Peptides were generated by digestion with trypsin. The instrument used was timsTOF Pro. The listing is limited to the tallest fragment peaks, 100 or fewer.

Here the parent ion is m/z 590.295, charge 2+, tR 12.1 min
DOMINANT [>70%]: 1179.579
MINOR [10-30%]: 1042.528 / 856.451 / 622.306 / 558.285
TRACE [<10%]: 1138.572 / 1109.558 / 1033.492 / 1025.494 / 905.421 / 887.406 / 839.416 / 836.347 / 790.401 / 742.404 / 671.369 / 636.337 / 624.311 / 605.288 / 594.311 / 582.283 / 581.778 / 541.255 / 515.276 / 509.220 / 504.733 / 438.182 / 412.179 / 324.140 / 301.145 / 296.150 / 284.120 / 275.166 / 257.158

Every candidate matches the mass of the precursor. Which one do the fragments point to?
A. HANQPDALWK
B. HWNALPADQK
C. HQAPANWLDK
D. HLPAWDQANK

Answer: B (HWNALPADQK).

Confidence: confident, 99%
Assignments:
275.17 → y2
558.29 → y5
671.37 → y6
742.40 → y7
856.45 → y8
1042.53 → y9
324.14 → b2
438.18 → b3
509.22 → b4
622.31 → b5
790.40 → b7
905.42 → b8
1033.49 → b9
257.16 → y2-H2O
541.26 → y5-NH3
839.42 → y8-NH3
1025.49 → y9-NH3
605.29 → b5-NH3
887.41 → b8-H2O
296.15 → a2
594.31 → a5
581.78 → p-NH3++
1179.58 → p
284.12 → int(PAD)
412.18 → int(PADQ)